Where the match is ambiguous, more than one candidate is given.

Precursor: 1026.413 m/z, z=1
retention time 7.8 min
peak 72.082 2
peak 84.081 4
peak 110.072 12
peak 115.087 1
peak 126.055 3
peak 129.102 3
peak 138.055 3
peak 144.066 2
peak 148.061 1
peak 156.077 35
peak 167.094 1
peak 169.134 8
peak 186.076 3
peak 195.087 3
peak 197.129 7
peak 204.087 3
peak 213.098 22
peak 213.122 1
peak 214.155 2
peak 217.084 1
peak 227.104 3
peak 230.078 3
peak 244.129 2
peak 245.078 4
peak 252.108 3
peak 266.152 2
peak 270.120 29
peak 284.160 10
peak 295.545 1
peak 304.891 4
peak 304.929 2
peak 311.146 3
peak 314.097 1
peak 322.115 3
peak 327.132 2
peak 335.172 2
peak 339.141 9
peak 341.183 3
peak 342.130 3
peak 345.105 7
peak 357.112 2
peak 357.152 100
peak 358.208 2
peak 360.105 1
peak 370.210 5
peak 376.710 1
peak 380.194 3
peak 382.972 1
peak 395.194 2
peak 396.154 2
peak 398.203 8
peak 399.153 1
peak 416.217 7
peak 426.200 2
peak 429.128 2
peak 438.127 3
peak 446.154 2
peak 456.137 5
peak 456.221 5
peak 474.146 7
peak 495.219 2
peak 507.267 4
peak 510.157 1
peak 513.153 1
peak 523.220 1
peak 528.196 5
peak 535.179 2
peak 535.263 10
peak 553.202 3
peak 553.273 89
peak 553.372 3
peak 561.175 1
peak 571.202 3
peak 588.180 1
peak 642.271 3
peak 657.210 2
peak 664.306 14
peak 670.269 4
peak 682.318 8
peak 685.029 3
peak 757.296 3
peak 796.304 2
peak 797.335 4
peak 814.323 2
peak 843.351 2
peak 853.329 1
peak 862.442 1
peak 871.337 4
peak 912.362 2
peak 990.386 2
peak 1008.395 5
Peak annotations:
ion	m/z
y1	156.077
y2	213.098
y3	270.120
y4	357.152
y5	456.221
y6	553.273
y7	682.318
y8	797.335
y9	912.362
b3	230.078
b4	345.105
b5	474.146
b6	571.202
b7	670.269
b8	757.296
b9	814.323
b10	871.337
y2-H2O	195.087
y3-H2O	252.108
y4-H2O	339.141
y6-H2O	535.263
y7-H2O	664.306
b5-H2O	456.137
b9-H2O	796.304
b10-H2O	853.329
a5	446.154
a7	642.271
a10	843.351
p-H2O	1008.395
int PV-CO	169.134
int PV	197.129
int DE-CO	217.084
int EP	227.104
int VSG	244.129
int DE	245.078
int PVS-H2O	266.152
int PVS	284.160
int PVSG	341.183
int DEP	342.130
int DDE	360.105
int PVSGG	398.203
imm(V)	72.082
imm(H)	110.072
Peptide candidates:
  GGDDEPVSGGH [99%]
Bonds covered: 9 of 10
Protein match: Uncharacterized protein (HERILL_LOCUS12053, A0A7R8UZL1)
Precursor neutral mass: 1025.406 Da

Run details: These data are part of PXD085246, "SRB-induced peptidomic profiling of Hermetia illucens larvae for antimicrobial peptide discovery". The analysed material came from Hermetia illucens. The sample: material: whole larvae; time: fifth-instar larvae, 24 h after challenge; treatment: untreated control; extract: 8 M urea lysate, ultrafiltration filtrate (peptides). No enzymatic digestion preceded the measurement of these peptides. Note that the data were acquired on Q Exactive HF-X with HCD fragmentation.